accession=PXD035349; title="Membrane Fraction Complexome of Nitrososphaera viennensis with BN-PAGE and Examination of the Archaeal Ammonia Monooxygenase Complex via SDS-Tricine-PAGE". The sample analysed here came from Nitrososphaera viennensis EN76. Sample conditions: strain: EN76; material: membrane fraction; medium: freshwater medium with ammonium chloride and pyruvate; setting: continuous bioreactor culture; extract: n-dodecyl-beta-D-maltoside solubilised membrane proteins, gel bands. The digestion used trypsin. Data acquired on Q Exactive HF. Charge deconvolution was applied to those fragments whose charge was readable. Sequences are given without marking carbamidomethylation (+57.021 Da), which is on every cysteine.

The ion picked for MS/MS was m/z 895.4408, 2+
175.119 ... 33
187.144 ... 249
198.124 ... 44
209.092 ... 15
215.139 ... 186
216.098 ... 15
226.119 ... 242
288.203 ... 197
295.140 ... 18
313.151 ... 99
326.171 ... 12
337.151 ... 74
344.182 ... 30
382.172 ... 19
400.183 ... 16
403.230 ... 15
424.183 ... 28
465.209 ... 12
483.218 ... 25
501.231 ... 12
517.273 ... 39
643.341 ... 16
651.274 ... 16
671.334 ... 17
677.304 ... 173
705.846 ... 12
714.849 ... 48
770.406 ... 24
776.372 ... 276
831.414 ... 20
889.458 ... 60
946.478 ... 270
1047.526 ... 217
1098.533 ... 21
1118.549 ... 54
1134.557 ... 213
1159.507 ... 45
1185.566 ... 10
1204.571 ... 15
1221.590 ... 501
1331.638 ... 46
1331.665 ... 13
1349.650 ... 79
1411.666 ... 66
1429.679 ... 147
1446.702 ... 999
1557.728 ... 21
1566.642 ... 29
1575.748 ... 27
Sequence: TLEPQSSTGIVCNDLR, 99%
Modifications: only the fixed ones
Elemental formula: C73H124N22O28S
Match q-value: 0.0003
Measured neutral mass: 1788.867 Da
Order taken from the database: T1-L2
Interpreted peaks: 175.119 (y1), 187.144 (a2), 198.124 (int(PQ-CO)), 215.139 (b2), 216.098 (int(QS)), 226.119 (int(PQ)), 288.203 (y2), 295.140 (int(PQS-H2O)), 313.151 (int(PQS)), 326.171 (b3-H2O), 344.182 (b3), 400.183 (int(PQSS)), 403.230 (y3), 501.231 (int(PQSST)), 517.273 (y4), 677.304 (y5), 714.849 (y13-H2O 2+), 776.372 (y6), 889.458 (y7), 946.478 (y8), 1047.526 (y9), 1134.557 (y10), 1204.571 (y11-NH3), 1221.590 (y11), 1331.638 (y12-H2O), 1349.650 (y12), 1429.679 (y13-NH3), 1446.702 (y13), 1557.728 (y14-H2O), 1575.748 (y14)